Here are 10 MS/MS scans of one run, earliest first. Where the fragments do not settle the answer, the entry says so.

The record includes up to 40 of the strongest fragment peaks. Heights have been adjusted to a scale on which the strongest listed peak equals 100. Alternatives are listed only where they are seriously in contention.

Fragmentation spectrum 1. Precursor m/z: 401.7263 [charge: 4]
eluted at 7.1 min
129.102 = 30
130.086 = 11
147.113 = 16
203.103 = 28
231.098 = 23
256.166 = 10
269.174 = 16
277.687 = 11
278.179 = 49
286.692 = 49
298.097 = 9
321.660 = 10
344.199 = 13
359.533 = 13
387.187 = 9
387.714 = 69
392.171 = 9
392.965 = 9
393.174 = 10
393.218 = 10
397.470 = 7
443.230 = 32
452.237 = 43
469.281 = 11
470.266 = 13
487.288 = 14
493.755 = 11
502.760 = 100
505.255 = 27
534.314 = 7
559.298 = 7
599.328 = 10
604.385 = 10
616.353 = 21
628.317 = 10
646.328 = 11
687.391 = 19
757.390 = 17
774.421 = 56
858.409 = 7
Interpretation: KKETITESAGRQQK, probability 99%
Formula: C66H118N22O24 | Share of listed intensity explained: 66% | Order not fixed by the main ion series: E3-T4, G10-Q13
Peak annotations: 129.10 (b2^2+), 130.09 (y1-NH3), 147.11 (y1), 203.10 (ET-CO internal), 231.10 (ET internal), 344.20 (y6^2+), 387.71 (y7^2+), 397.47 (prec-NH3^4+), 443.23 (y8-H2O^2+), 452.24 (y8^2+), 469.28 (b4-H2O), 470.27 (b4-NH3), 487.29 (b4), 493.76 (y9-H2O^2+), 502.76 (y9^2+), 559.30 (y10^2+), 599.33 (y5-NH3), 616.35 (y5), 687.39 (y6), 757.39 (y7-NH3), 774.42 (y7)

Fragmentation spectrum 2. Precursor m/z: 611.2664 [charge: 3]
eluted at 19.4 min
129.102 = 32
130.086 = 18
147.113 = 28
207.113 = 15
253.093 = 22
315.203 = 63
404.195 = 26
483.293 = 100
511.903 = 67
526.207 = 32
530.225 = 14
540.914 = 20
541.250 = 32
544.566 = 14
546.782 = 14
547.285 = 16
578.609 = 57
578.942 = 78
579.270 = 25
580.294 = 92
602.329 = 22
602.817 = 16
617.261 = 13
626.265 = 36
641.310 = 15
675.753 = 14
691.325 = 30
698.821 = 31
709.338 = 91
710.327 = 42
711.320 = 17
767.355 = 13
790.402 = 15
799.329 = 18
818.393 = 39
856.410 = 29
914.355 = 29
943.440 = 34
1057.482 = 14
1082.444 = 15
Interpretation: EKN[Deamidated]GC[Carbamidomethyl]NANSFEGSSTTK, probability 75%; or EKNGC[Carbamidomethyl]N[Deamidated]ANSFEGSSTTK, probability 10%
Peak annotations under the best match: 129.10 (y1-H2O), 130.09 (y1-NH3), 147.11 (y1), 580.29 (y6), 691.33 (y7-H2O), 709.34 (y7), 856.41 (y8), 943.44 (y9), 1057.48 (y10)

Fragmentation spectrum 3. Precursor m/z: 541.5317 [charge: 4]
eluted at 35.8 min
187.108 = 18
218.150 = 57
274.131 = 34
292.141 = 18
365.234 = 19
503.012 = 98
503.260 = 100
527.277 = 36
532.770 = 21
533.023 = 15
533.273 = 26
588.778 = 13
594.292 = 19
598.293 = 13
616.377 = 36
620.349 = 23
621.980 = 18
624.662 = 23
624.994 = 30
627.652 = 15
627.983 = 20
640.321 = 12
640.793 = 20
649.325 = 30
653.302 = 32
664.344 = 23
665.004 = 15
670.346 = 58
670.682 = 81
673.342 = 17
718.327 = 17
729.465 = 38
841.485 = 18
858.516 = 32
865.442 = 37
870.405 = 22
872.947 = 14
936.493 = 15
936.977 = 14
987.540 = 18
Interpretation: GPHC[Carbamidomethyl]ERPLTQEELLREAK, probability 90%
Formula: C91H151N29O30S | Share of listed intensity explained: 68% | Order not fixed by the main ion series: C4-Q10, L14-E16, A17-K18
Peak annotations: 218.15 (y2), 274.13 (b3-H2O), 292.14 (b3), 365.23 (y6^2+), 503.01 (y16^4+), 503.26 (y16^4+ isotope), 527.28 (y17^4+), 588.78 (b10^2+), 616.38 (y5), 624.66 (y15^3+), 624.99 (y15^3+ isotope), 649.33 (b16^3+), 653.30 (b11^2+), 670.35 (y16^3+), 670.68 (y16^3+ isotope), 729.47 (y6), 841.49 (y7-NH3), 858.52 (y7), 936.49 (y15^2+), 987.54 (y8)

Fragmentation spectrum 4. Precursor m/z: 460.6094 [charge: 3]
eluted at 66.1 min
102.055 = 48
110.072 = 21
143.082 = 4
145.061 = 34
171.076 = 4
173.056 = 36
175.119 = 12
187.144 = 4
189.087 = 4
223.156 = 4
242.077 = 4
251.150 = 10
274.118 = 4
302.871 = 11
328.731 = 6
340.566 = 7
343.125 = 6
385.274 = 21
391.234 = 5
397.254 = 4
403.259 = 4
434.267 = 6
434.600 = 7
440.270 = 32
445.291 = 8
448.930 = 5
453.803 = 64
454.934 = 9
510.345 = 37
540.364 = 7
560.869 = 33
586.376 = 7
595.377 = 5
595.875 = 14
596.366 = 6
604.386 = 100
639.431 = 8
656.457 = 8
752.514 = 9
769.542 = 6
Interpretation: [Carbamyl]-ESTLHLVLRLR, probability 99%
Formula: C60H106N20O17 | Share of listed intensity explained: 85% | Order not fixed by the main ion series: V7-L10
Peak annotations: 102.06 (E immonium), 110.07 (H immonium), 145.06 (a1), 171.08 (ST-H2O internal), 173.06 (b1), 175.12 (y1), 189.09 (ST internal), 223.16 (LH-CO internal), 242.08 (b2-H2O), 251.15 (LH internal), 328.73 (y5^2+), 340.57 (y8^3+), 343.13 (b3-H2O), 385.27 (y6^2+), 403.26 (y10^3+), 445.29 (y7-NH3^2+), 453.80 (y7^2+), 454.93 (prec-NH3^3+), 510.35 (y8^2+), 540.36 (y4-NH3), 560.87 (y9^2+), 595.38 (y10-H2O^2+), 595.88 (y10-NH3^2+), 604.39 (y10^2+), 639.43 (y5-NH3), 656.46 (y5), 752.51 (y6-NH3), 769.54 (y6)

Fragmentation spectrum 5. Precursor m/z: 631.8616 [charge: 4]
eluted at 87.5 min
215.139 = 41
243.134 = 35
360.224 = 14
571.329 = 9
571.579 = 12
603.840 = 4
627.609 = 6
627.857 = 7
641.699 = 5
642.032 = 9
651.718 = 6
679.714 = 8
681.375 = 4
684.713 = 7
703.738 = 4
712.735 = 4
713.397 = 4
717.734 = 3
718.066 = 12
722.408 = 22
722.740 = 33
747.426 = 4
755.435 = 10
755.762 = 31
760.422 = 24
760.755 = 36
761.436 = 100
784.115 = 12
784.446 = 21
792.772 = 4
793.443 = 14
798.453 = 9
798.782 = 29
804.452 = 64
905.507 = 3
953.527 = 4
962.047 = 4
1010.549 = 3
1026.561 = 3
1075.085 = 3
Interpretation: IEISELNRVIQRLRSEIDNVK, probability 90%
Formula: C108H190N34O35 | Share of listed intensity explained: 67% | Order not fixed by the main ion series: I3-E5, L6-D18
Peak annotations: 215.14 (a2), 243.13 (b2), 360.22 (y3), 571.33 (y19^4+), 571.58 (y19^4+ isotope), 627.61 (prec-NH3^4+), 627.86 (prec-NH3^4+ isotope), 651.72 (y16^3+), 722.41 (b18^3+), 722.74 (b18^3+ isotope), 760.42 (b19^3+), 760.76 (b19^3+ isotope), 761.44 (y19^3+), 793.44 (b20^3+), 804.45 (y20^3+)

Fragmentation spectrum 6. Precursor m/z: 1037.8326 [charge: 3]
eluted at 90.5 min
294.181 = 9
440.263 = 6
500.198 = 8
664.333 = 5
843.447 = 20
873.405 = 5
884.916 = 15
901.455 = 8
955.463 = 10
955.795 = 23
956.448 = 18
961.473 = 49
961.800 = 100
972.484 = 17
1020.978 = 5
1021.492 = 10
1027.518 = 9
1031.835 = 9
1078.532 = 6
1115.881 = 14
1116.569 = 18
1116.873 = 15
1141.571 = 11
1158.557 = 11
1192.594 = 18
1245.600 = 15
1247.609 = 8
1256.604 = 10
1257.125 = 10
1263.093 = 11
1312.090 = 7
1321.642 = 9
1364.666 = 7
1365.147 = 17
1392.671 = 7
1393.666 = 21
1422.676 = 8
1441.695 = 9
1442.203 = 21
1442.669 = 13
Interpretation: LDPGSEETQ[Deamidated]TLVREYFSWEGAFQHVGK, probability 80%; or LDPGSEETQTLVREYFSWEGAFQHVGK with an M+1 precursor, probability 10%
Peak annotations under the best match: 440.26 (y4), 500.20 (PGSEE internal), 843.45 (y8), 955.46 (y9-NH3), 961.47 (y16-H2O^2+), 961.80 (y25^3+), 972.48 (y9), 1031.84 (prec-H2O^3+), 1158.56 (y10), 1192.59 (y20^2+), 1245.60 (y11), 1257.13 (y21^2+), 1321.64 (y22^2+), 1365.15 (y23^2+), 1392.67 (y12), 1393.67 (y24^2+), 1442.20 (y25^2+)

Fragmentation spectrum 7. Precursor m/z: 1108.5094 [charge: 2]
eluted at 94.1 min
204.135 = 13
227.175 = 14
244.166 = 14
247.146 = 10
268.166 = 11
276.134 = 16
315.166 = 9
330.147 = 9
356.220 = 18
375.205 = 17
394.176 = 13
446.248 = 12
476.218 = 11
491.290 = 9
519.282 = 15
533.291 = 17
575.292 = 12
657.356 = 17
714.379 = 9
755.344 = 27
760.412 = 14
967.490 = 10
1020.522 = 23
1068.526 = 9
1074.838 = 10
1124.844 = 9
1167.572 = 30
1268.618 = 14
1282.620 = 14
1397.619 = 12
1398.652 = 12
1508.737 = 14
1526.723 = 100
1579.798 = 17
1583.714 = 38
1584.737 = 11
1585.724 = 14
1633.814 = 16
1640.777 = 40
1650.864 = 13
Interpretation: VFQAEN[Deamidated]PFDFMENISLEGK, probability 60%; or VFQAENPFDFMENISLEGK with an M+1 precursor, probability 25%
Peak annotations under the best match: 204.14 (y2), 247.15 (b2), 276.13 (FQ internal), 315.17 (y3-H2O), 375.21 (b3), 446.25 (b4), 476.22 (FQAE internal), 533.29 (y5), 575.29 (b5), 755.34 (y13-NH3^2+), 760.41 (y7), 1020.52 (y9), 1167.57 (y10), 1282.62 (y11), 1508.74 (y13-H2O), 1526.72 (y13)

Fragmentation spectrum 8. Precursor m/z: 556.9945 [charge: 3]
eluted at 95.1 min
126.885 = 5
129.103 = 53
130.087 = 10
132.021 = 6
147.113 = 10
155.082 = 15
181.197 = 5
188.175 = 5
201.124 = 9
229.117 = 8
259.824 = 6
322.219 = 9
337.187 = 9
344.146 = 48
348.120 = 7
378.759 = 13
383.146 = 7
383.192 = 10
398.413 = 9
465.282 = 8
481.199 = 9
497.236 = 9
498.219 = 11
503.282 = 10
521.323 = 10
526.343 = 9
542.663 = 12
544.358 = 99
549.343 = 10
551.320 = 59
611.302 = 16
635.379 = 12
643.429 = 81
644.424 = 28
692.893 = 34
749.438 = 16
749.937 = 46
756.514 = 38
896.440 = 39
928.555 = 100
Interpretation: [Carbamyl]-KIDDLIGDLVQRLK, probability 99%
Formula: C73H129N21O23 | Share of listed intensity explained: 77% | Order not fixed by the main ion series: D4-L5, G7-D8, Q11-L13
Peak annotations: 129.10 (y1-H2O), 130.09 (y1-NH3), 147.11 (y1), 201.12 (ID-CO internal), 229.12 (ID internal), 322.22 (y5^2+), 344.15 (IDD internal), 378.76 (y6^2+), 383.19 (b3-NH3), 497.24 (b4-H2O), 498.22 (b4-NH3), 521.32 (y9^2+), 544.36 (y4), 551.32 (prec-NH3^3+), 611.30 (b5-NH3), 635.38 (y11^2+), 643.43 (y5), 692.89 (y12^2+), 749.44 (y13^2+), 756.51 (y6), 896.44 (b8-NH3), 928.56 (y8)

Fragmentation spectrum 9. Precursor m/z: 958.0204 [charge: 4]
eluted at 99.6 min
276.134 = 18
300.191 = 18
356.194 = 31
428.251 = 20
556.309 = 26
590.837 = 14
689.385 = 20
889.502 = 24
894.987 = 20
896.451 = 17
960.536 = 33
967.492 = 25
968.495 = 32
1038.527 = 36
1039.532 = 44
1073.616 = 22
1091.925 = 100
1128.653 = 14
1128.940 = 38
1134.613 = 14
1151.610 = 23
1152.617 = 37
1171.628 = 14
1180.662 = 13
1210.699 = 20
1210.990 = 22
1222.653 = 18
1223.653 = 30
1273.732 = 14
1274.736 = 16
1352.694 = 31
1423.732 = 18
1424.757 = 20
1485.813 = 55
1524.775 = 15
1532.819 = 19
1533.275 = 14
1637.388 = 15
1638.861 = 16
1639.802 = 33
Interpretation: TVVQQPISESFLSLVRQESSKPDSLLASISLLNDK, probability 90%
Formula: C168H282N44O57 | Share of listed intensity explained: 41% | Order not fixed by the main ion series: T1-V3, P6-K21, P22-D23, S24-L25, S28-I29, S30-K35
Peak annotations: 300.19 (b3), 356.19 (VQQ internal), 428.25 (b4), 556.31 (b5), 689.39 (y6), 889.50 (y8), 960.54 (y9), 1073.62 (y10), 1091.93 (y30^3+), 1134.61 (y31^3+), 1273.73 (y12), 1274.74 (y12 isotope), 1485.81 (y14), 1637.39 (y30^2+)

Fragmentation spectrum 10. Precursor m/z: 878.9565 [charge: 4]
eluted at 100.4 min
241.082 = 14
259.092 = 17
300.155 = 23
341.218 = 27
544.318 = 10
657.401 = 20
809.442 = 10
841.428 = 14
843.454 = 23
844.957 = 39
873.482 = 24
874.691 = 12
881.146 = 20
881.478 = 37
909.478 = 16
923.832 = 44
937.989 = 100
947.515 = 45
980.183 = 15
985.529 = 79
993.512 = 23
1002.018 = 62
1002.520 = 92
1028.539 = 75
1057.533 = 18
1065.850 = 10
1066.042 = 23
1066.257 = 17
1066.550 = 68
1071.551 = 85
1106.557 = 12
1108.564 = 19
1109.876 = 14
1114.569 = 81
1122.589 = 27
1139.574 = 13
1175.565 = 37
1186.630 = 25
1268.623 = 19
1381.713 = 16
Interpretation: GLEEENAQLRGALQQGEAFQRALESELQQLR with an M+1 precursor, probability 90%
Formula: C148H243N47O52 | Share of listed intensity explained: 86% | Order not fixed by the main ion series: G1-L2, R10-A12, F19-R21, A22-L23, S25-E26, Q28-R31
Peak annotations: 241.08 (EE-H2O internal), 259.09 (EE internal), 300.16 (b3), 544.32 (y4), 657.40 (y5), 809.44 (y13^2+), 843.45 (y22^3+), 844.96 (y14^2+), 873.48 (y7), 881.15 (y23^3+), 881.48 (y23^3+ isotope), 909.48 (y15^2+), 923.83 (y24^3+), 937.99 (y16^2+), 947.52 (y25^3+), 985.53 (y26^3+), 993.51 (y17-NH3^2+), 1002.02 (y17^2+), 1002.52 (y8), 1028.54 (y27^3+), 1057.53 (y18-NH3^2+), 1066.04 (y18^2+), 1066.55 (y18^2+ isotope), 1071.55 (y28^3+), 1114.57 (y29^3+), 1122.59 (y19^2+), 1186.63 (y10), 1268.62 (b12), 1381.71 (b13)

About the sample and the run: organism=Homo sapiens. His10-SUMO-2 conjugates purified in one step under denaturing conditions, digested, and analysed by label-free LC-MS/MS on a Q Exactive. Sample details: strain: U2OS; treatment: hydroxyurea; time: 24 h; extract: His10-SUMO-2 conjugate purification (denaturing). Digestion was done with trypsin. For these spectra the fragmentation method was HCD.